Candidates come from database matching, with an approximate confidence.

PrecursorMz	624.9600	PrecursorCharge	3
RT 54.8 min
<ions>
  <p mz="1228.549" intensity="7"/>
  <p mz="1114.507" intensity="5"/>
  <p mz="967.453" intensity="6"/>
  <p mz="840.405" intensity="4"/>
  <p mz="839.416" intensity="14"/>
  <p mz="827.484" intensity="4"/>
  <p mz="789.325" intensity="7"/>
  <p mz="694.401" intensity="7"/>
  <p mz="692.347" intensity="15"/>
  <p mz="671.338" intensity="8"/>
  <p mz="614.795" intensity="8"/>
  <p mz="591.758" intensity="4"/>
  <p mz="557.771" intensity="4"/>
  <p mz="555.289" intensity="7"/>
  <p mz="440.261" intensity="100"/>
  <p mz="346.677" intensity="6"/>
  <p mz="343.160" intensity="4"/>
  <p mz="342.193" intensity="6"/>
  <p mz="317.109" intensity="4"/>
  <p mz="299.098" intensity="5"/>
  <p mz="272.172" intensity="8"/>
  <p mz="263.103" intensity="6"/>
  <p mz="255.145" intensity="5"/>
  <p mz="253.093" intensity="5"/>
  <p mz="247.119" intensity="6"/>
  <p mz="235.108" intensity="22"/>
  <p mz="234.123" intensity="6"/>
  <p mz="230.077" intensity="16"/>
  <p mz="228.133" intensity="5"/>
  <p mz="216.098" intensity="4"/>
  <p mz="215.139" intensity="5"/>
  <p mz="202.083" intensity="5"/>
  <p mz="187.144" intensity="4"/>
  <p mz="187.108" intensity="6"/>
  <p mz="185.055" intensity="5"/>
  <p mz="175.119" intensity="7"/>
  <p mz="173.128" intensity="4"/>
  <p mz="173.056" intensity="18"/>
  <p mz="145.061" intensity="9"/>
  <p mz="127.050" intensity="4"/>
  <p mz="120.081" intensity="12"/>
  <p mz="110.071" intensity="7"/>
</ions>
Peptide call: N(+0.98)GGSNTLNFQFHDPAPR
ID confidence: firm
Elemental formula: C81H117N25O27
Precursor error: +1.7 ppm
Protein: Vinexin (SORBS3, O60504)
Precursor neutral mass: 1871.858 Da
Order taken from the database: N1-G2, N5-T6, F9-Q10, P14-A15
Peak identities: 175.12 [y1]; 272.17 [y2]; 440.26 [y4]; 555.29 [y5]; 692.35 [y6]; 346.68 [y6²⁺]; 839.42 [y7]; 557.77 [y9²⁺]; 614.80 [y10²⁺]; 671.34 [y11²⁺]; 173.06 [b2]; 230.08 [b3]; 317.11 [b4]; 255.15 [y2-NH3]; 299.10 [b4-H2O]; 145.06 [a2]; 202.08 [a3]; 187.14 [int TL-CO]; 215.14 [int TL]; 216.10 [int NT]; 228.13 [int LN]; 253.09 [int HD]; 110.07 [imm H]; 120.08 [imm F]

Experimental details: The sample was prepared from Homo sapiens. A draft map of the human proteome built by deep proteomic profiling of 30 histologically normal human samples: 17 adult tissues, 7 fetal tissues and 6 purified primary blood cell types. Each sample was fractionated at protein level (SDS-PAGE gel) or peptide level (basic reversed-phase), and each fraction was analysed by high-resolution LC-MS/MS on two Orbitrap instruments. Recorded for this sample: clinical group: histologically normal; time: adult; material: ovary; extract: basic reversed-phase peptide fractionation; method: basic reversed-phase fractionation, LTQ Orbitrap Elite; fraction: 11. The proteins were cleaved with trypsin. Peptides were fragmented with HCD.